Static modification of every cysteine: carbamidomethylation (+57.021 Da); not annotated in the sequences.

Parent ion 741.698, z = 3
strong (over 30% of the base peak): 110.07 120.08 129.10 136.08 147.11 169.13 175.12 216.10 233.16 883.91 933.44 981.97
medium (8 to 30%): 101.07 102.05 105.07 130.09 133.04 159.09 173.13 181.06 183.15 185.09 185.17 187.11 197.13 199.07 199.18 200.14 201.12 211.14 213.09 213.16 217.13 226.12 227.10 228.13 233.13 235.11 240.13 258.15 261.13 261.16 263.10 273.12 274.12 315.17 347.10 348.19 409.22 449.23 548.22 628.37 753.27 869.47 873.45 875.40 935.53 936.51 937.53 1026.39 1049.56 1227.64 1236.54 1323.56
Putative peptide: LFPVSSLRSPLCLNCGSCR
Confidence: very likely
Other possibilities: n/a
PTMs: only the fixed ones
Cleavages seen: 8 of 18
Observed mass: 2222.072 Da
Peak identities:
  175.12 y1 +R
  753.27 y6
  1026.39 y8 +CL
  1236.54 y10 +PL
  1323.56 y11 +S
  883.91 y15²⁺
  933.44 y16²⁺ +V
  981.97 y17²⁺ +P
  261.16 b2 +LF
  875.40 y15-NH3²⁺
  233.16 a2
  120.08 F immonium
  133.04 C(cam) immonium

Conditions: How were the ions fragmented? By HCD. Origin: chemical peptide synthesis.